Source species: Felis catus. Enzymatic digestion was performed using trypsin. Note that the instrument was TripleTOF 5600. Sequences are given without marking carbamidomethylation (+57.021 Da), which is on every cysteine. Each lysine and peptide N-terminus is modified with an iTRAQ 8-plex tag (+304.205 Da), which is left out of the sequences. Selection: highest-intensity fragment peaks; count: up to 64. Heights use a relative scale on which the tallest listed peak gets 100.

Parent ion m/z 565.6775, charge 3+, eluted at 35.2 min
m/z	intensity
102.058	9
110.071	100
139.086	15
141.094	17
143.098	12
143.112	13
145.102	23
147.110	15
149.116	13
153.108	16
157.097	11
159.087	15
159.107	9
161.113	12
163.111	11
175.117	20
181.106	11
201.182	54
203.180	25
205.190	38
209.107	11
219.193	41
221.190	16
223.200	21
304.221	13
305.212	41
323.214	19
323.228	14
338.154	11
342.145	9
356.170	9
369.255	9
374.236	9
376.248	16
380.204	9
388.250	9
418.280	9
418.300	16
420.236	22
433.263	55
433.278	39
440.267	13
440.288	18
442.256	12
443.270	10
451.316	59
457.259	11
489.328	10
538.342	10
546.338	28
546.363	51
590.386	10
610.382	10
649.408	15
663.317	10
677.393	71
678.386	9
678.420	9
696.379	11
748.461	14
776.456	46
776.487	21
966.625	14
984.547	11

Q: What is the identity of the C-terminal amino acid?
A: The residue is lysine (K).

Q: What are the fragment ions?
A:
451.316  y1 +K
433.278  b1 +Q
546.363  b2 +L
677.393  b3 +M
776.456  b4 +V
457.259  b5^2 +H
984.547  b6 +A
649.408  a3
748.461  a4
356.170  int(HAF)
110.071  immonium H
305.212  whole tag

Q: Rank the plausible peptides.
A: QLMVHAFIK (0.99)

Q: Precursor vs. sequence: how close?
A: Theoretical m/z = 565.6794, thus error = -3.3 ppm.

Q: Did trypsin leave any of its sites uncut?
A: The peptide contains none.

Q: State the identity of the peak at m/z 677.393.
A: Peak m/z 677.393 -> b3: the first 3 residues (QLM), charge 1+.

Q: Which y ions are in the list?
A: y1.